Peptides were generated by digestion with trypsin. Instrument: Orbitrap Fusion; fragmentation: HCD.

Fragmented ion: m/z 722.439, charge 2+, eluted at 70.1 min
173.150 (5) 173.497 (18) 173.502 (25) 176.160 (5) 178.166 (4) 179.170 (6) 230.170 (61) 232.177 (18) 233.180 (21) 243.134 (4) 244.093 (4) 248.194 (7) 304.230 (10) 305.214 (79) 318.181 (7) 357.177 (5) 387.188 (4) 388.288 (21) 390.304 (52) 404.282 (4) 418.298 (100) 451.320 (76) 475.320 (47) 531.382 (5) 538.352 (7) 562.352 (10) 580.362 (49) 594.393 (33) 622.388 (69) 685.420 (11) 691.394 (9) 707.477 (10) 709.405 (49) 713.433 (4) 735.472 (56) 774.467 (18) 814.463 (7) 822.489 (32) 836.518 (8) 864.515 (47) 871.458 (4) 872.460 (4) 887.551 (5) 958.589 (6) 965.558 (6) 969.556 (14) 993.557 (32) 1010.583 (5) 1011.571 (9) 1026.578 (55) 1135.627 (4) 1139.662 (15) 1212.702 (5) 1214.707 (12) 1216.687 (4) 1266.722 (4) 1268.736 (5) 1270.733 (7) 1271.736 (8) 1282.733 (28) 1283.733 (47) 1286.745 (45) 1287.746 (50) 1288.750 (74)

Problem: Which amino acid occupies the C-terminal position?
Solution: Residue: lysine (K).

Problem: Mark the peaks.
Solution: b1 at 418.298 | tag ion at 305.214 | y1 at 451.320 | b3 at 622.388 | b4 at 735.472 | y6 at 1026.578 | a1 at 390.304 | y2 at 580.362 | y3 at 709.405 | b2 at 475.320 | b5 at 864.515 | a3 at 594.393 | y4 at 822.489 | b6 at 993.557 | y5 at 969.556 | y2-H2O at 562.352 | a4 at 707.477 | y3-H2O at 691.394 | a5 at 836.518 | int(GFL) at 318.181 | a6 at 965.558 | int(LE) at 243.134 | precursor-H2O^2+ at 713.433

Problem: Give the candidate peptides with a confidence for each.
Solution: [TMTpro]-LGFLEEK[TMTpro]
ID confidence: 0.99
Another precursor seems to contribute: [TMTpro]-ILQDIASGNHEFSK[TMTpro] (3+, m/z 723.07): b2 at 531.382 | y2 at 538.352 | y3 at 685.420 | b4 at 774.467 | y4 at 814.463 | b5 at 887.551 | b6 at 958.589 | b9 at 1216.687